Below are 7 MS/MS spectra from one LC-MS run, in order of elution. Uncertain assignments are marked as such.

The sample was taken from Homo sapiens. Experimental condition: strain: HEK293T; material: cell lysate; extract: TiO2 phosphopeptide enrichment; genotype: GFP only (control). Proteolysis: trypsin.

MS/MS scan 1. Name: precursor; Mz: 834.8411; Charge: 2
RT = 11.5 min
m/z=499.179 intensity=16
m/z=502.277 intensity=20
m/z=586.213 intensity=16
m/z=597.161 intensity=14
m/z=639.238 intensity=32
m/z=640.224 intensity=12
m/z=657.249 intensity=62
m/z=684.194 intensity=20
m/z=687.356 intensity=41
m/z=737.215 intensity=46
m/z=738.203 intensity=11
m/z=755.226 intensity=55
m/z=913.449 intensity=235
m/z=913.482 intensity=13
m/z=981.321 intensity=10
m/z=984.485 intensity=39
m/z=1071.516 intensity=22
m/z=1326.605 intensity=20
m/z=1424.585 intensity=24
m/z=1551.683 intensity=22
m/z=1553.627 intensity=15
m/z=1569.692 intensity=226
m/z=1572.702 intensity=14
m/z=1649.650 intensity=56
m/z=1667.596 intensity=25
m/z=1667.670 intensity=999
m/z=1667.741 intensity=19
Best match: unknown

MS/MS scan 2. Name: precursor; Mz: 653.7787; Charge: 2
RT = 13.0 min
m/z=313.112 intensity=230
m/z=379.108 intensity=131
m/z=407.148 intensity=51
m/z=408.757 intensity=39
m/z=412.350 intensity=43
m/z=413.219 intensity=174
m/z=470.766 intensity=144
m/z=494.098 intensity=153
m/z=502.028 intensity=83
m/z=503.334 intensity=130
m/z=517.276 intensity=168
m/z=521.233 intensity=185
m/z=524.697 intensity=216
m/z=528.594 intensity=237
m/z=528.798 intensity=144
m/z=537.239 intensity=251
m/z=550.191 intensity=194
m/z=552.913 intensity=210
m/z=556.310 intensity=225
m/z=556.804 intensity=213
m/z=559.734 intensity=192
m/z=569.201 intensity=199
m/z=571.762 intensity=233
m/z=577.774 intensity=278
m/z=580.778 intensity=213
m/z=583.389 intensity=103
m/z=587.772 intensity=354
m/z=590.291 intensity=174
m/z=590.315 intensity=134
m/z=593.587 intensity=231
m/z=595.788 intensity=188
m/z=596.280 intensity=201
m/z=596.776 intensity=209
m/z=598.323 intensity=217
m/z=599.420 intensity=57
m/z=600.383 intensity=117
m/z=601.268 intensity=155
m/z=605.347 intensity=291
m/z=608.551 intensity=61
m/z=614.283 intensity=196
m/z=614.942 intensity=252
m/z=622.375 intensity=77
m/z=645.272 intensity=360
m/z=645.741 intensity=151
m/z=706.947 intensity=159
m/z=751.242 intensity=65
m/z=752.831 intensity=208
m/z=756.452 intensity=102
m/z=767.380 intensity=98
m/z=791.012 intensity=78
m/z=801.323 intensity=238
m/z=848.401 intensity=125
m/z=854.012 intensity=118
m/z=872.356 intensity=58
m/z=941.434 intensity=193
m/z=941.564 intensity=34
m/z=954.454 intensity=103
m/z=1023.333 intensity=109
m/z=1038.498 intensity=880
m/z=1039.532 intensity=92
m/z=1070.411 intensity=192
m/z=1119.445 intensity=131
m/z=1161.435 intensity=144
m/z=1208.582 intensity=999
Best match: ST(+79.97)PSSS(+79.97)PSLRK - possible; S(+79.97)TPSSS(+79.97)PSLRK - possible
Fragment ions (top candidate): 1038.498 (y(9)); 470.766 (y(9)-H3PO4++); 503.334 (y(4)); 600.383 (y(5)); 767.380 (y(6))

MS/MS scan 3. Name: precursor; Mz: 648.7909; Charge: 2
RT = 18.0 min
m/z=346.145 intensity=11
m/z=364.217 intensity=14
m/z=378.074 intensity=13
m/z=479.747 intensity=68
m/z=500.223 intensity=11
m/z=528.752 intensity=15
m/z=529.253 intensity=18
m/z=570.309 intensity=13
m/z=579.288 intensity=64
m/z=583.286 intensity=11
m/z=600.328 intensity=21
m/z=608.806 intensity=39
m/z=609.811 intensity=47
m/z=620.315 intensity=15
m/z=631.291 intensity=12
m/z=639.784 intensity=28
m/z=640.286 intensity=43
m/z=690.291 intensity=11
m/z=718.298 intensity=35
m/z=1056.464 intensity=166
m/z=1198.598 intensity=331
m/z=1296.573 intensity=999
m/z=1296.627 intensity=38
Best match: no confident match

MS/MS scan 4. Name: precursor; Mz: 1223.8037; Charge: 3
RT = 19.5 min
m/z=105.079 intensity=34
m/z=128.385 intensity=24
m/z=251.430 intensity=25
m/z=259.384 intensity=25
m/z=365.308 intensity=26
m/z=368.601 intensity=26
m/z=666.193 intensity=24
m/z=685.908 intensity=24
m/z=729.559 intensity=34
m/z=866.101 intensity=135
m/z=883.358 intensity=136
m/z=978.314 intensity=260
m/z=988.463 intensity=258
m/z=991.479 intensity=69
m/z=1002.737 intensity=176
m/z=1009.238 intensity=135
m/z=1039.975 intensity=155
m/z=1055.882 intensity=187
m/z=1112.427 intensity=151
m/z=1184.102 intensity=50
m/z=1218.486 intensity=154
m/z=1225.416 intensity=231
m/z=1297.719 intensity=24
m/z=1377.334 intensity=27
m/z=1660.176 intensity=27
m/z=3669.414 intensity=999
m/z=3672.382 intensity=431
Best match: none found

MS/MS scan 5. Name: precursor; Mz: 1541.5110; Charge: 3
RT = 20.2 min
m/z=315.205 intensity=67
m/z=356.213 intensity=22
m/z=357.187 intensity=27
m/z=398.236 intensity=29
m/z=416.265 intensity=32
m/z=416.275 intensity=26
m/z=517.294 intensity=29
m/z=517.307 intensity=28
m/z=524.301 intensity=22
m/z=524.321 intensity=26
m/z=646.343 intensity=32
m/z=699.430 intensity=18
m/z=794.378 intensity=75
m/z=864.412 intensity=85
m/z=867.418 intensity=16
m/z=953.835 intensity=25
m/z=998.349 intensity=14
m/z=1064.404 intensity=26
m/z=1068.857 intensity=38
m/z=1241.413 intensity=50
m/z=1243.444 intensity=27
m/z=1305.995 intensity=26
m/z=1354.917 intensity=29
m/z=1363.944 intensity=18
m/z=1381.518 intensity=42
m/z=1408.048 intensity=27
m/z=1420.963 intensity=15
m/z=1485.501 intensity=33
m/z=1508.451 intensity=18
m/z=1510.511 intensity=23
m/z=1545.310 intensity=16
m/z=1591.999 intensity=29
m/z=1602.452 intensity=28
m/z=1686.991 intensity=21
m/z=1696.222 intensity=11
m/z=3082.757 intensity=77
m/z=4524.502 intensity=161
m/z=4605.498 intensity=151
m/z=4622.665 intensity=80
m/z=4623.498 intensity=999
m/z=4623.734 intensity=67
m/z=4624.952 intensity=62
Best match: unknown

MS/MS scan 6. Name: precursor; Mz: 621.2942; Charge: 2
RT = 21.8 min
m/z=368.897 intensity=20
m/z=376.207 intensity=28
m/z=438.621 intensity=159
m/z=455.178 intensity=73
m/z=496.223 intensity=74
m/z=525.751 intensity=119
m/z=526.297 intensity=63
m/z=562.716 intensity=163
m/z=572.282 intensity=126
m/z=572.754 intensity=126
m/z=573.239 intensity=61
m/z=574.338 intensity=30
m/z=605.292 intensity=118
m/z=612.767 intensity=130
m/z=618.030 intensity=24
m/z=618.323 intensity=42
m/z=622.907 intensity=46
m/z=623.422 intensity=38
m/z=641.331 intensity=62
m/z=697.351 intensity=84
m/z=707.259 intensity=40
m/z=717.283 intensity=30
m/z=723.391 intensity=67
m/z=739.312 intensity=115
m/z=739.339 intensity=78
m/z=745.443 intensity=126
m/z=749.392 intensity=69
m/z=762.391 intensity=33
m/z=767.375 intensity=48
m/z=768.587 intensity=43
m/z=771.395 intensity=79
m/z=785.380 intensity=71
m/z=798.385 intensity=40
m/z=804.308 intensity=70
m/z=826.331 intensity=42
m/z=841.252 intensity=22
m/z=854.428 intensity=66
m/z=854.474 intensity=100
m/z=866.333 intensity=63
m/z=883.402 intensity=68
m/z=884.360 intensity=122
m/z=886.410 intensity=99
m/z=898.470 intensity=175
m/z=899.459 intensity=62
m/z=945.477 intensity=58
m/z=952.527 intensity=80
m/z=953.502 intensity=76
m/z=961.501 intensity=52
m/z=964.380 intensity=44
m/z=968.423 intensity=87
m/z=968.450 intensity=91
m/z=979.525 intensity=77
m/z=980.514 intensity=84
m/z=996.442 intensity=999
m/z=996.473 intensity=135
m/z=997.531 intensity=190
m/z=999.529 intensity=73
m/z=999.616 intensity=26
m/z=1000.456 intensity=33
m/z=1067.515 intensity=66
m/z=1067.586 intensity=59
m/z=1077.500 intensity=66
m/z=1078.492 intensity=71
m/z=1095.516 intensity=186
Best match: not identified

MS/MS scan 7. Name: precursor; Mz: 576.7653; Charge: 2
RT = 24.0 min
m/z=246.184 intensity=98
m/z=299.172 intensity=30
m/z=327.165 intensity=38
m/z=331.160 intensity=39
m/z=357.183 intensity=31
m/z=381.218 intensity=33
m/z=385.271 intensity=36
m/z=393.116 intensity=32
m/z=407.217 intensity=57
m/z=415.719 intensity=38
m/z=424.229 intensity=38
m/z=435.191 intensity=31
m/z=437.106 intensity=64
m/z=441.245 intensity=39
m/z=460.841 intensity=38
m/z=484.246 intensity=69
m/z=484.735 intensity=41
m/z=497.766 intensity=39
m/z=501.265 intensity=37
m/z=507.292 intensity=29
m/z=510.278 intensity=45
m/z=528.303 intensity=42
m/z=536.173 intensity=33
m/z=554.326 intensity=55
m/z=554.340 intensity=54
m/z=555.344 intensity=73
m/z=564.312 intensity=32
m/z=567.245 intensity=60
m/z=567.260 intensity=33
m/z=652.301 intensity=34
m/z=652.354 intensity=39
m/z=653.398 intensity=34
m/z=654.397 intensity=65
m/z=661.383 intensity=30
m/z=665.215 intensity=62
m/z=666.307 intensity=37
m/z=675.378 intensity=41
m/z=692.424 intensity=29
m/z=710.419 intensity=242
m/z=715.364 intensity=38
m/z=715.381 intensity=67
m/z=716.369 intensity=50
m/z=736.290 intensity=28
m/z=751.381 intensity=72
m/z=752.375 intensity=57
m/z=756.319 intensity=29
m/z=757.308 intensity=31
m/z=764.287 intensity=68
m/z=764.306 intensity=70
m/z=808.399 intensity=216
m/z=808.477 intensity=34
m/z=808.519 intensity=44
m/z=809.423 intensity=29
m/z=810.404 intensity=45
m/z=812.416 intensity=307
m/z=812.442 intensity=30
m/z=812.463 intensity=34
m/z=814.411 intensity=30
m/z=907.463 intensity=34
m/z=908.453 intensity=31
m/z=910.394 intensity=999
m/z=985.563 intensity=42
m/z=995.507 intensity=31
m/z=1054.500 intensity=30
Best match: LEPGS(+79.97)DVEVK - likely
Fragment ions: 910.394 (y(8)); 812.416 (y(8)-H3PO4); 246.184 (y(2)); 437.106 (PGS(+79.97)D internal); 665.215 (PGS(+79.97)DVE internal); 715.364 (y(7)-H3PO4); 536.173 (PGS(+79.97)DV internal); 908.453 (b(9)-H3PO4); 756.319 (y(6))